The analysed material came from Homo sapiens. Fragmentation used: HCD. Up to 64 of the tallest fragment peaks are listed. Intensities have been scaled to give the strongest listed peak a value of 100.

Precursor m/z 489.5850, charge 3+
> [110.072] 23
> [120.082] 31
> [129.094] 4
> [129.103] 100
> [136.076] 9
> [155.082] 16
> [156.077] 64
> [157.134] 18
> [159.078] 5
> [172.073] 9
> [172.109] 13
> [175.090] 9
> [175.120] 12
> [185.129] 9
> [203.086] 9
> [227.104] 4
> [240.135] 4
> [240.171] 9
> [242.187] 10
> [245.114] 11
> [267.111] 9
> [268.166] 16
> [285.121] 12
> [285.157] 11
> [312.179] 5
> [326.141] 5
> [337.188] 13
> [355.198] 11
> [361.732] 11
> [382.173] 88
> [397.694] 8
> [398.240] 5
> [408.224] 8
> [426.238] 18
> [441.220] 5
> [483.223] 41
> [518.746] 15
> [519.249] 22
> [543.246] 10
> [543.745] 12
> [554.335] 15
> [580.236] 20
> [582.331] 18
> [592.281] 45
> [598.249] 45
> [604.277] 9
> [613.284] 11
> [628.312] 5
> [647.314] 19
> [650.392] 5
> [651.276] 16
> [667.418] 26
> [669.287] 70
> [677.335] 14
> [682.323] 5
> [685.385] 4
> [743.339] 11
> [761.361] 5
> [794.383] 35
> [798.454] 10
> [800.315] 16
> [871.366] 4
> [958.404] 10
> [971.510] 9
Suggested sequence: IKPGISAMADTPEH (confident, 99%)
Modifications: none | Elemental formula: C63H103N17O21S | Monoisotopic mass: 1465.7235 Da | Intensity explained: 52% | Bonds covered: 11 of 13 | Neutral mass: 1465.733 Da
Ions assigned: 110.072 is Imm-H; 155.082 is int PG; 156.077 is y1; 159.078 is int SA; 175.090 is int AM-CO; 203.086 is int AM; 227.104 is int PE; 242.187 is b2; 267.111 is y2-H2O; 268.166 is int PGI; 285.121 is y2; 326.141 is y6-H2O²⁺; 355.198 is int PGIS; 382.173 is y3; 426.238 is int PGISA; 483.223 is y4; 580.236 is y5-H2O; 598.249 is y5; 604.277 is y12-H2O²⁺; 613.284 is y12²⁺; 650.392 is b7-NH3; 651.276 is y6-H2O; 667.418 is b7; 669.287 is y6; 677.335 is y13²⁺; 798.454 is b8; 871.366 is y8; 958.404 is y9